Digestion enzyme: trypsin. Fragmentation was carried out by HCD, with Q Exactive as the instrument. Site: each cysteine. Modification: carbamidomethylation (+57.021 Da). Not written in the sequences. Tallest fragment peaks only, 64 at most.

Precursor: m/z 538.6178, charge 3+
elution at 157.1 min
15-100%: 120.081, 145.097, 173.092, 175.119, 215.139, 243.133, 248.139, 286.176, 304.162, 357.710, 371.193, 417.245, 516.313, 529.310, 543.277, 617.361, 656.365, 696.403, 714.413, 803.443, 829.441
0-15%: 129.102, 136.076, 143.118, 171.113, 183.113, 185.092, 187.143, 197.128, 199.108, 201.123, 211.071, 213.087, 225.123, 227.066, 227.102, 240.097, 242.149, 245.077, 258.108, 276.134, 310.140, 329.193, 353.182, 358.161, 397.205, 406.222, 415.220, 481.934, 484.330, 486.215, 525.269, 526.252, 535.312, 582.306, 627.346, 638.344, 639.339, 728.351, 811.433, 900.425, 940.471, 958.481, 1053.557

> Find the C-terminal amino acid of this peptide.
Arginine (R).

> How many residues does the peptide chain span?
Residue count: 14.

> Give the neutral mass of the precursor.
1612.832 Da, found by subtracting 1.00728 from the m/z and multiplying the difference by 3.

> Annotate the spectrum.
mz,ion
714.41,y(6)
516.31,y(4)
357.71,y(6) 2+
417.25,y(3)
617.36,y(5)
173.09,b(2)
145.10,a(2)
696.40,y(6)-H2O
829.44,y(7)
243.13,internal LE
175.12,y(1)
656.37,b(6)
543.28,b(5)
371.19,internal LEQ
215.14,internal LE-CO
286.18,b(3)
304.16,y(2)
415.22,b(4)
940.47,y(8)-H2O
811.43,y(7)-H2O
958.48,y(8)
171.11,internal PT-CO
227.07,internal ED-H2O
245.08,internal ED
199.11,internal PT
258.11,internal EQ
353.18,internal LEQ-H2O
242.15,internal QL
240.10,internal EQ-H2O
358.16,internal LED
525.27,b(5)-H2O
900.43,b(8)
213.09,internal DP
397.21,b(4)-H2O
225.12,internal LE-H2O
638.34,b(6)-H2O
486.22,internal QLED
201.12,internal TV
185.09,internal DP-CO
526.25,b(5)-NH3
406.22,y(7)-H2O 2+
1053.56,y(9)-H2O
183.11,internal TV-H2O
639.34,b(6)-NH3

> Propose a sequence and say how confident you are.
1. TALEQLEDPTVLER | 99%